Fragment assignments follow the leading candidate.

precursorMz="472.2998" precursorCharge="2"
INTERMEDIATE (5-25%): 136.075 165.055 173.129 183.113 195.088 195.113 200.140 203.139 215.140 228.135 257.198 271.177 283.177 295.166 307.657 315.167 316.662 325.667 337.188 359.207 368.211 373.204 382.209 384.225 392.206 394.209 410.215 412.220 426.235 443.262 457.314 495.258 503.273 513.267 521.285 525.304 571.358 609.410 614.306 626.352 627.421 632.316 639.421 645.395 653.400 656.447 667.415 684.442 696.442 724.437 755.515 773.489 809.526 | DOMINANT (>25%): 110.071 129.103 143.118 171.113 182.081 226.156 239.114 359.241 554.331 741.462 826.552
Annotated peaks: 143.118 a(2); 171.113 b(2); 203.139 y(2); 315.167 int SLN; 443.262 int KSLN; 457.314 int KKSL; 609.410 b(6)-H2O; 627.421 b(6); 645.395 y(6); 724.437 b(7)-NH3; 741.462 b(7); 773.489 y(7)
Call: AVKKSLNIA (0.99)
PTMs: none; Monoisotopic mass: 942.5862 Da; Precursor error: -1.2 ppm; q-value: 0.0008; Source protein: Pyruvate dehydrogenase E1 component subunit beta, mitochondrial (pdhb-1, O44451); Location: 344-352; Taxon: Caenorhabditis elegans; Neutral mass: 942.585 Da; Specificity: one end was not made by the enzyme; Residues the ladder does not order: A1-V2, K4-L6, I8-A9

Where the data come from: Biological source: Caenorhabditis elegans. The sample: strain: syp-4::ha(ie29); gfp::cosa-1(meIs8); genotype: HA-tagged SYP-4, GFP-tagged COSA-1; material: meiotic nuclei from germline; time: young adult (48 hours after L1); medium: peptone-enriched nematode growth medium with E. coli OP50; treatment: bait: anti-HA antibody (SYP-4::HA); extract: anti-HA immunoprecipitation, in-gel digestion. Digestion protease: chymotrypsin.